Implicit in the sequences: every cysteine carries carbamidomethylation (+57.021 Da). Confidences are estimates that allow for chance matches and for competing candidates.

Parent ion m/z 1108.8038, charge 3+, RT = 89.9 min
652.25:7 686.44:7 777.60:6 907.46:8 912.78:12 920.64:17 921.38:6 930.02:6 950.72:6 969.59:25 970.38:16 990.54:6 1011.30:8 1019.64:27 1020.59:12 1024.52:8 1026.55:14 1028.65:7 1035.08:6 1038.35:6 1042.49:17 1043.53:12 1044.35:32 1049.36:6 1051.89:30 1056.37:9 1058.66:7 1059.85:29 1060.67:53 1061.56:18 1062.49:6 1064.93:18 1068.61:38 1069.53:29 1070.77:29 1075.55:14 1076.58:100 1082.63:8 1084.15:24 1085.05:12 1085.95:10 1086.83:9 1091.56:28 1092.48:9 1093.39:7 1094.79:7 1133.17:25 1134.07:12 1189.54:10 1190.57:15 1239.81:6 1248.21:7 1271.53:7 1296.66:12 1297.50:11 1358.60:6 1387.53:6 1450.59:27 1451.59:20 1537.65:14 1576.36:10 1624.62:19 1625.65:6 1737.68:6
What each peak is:
686.44: y6
969.59: y17++
1068.61: y19++
1133.17: y20++
1239.81: y23++
1296.66: y24++
1189.54: b12
1387.53: b14
930.02: b19++
907.46: y8-NH3
1084.15: y20-H3PO4++
1190.57: y23-H3PO4++
1042.49: b11-H2O
920.64: y17-H3PO4++ or y16++
1076.58: precursor-H3PO4+++
1043.53: b11-H2O isotope
Proposed sequence: DTSSNDINGGVEPTPSTVST(+79.97)PS(+79.97)PS(+79.97)ADLLGLR
Probability: 0.15
Lower-ranked matches: DTSSNDINGGVEPTPSTVS(+79.97)T(+79.97)PS(+79.97)PSADLLGLR 0.15; DTSSNDINGGVEPTPSTVS(+79.97)T(+79.97)PSPS(+79.97)ADLLGLR 0.05; DTSSNDINGGVEPTPS(+79.97)TVST(+79.97)PS(+79.97)PSADLLGLR 0.05
Localization is not certain.

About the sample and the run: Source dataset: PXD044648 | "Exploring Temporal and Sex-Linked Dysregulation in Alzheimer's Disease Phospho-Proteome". The sample was sourced from Mus musculus. Conditions of this sample: material: hippocampus; time: 9 months of age; extract: TiO2-enriched phosphopeptides. The peptides result from digestion with trypsin. The instrument was LTQ Orbitrap Elite, and the fragmentation method was CID. Fragment tolerance: 0.5 m/z.